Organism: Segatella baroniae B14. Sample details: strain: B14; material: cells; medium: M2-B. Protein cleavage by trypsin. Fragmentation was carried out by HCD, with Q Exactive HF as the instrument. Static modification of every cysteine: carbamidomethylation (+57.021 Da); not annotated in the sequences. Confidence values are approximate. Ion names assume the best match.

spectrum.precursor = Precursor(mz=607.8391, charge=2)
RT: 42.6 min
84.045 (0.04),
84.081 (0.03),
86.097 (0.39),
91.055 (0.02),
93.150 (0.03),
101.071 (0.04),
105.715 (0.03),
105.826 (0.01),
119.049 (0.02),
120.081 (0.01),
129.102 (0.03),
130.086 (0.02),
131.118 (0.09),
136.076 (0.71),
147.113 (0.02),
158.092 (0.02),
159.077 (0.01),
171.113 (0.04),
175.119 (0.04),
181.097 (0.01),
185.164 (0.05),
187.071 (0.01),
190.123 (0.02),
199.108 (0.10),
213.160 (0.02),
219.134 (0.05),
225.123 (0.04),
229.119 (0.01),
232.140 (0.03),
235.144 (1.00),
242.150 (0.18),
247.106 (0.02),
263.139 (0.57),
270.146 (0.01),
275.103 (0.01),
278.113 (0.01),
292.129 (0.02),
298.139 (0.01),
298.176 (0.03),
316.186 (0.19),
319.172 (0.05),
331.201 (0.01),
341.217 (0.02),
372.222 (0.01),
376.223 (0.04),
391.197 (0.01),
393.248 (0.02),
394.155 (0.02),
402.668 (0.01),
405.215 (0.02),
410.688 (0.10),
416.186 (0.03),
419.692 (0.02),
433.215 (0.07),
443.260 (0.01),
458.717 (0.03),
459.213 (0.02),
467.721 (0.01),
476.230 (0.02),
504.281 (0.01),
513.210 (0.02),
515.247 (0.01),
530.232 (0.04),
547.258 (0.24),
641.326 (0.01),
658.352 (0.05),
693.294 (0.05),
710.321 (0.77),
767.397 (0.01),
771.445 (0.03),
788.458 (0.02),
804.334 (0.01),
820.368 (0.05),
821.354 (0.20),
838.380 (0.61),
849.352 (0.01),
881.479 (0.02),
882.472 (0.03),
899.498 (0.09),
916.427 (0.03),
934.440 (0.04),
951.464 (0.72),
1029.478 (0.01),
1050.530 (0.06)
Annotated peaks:
219.134 → y2 +TV
316.186 → y3 +P
372.222 → b4
443.260 → b5 +A
658.352 → b7 +TN
771.445 → b8 +L
899.498 → b9 +Q
298.176 → y3-H2O
641.326 → b7-NH3
881.479 → b9-H2O
882.472 → b9-NH3
84.045 → Q-NH3 immonium
84.081 → K-NH3 immonium
86.097 → L/I immonium
101.071 → Q immonium
Putative peptide: KAATATNLQPTV [good, 85%]
Mods: none; Elemental formula: C52H91N15O18; Calculated monoisotopic mass: 1213.6667 Da; Precursor mass error: -2.5 ppm; Cleavages seen: 6 of 11; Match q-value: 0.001; Protein: Putative immunoreactive 43 kDa antigen PG32 (PBR_2501, D8DZE1); Protein's organism: Segatella baroniae; Observed mass: 1213.664 Da; Cleavage: one end was not made by the enzyme; Order taken from the database: K1-T4, T6-N7, T11-V12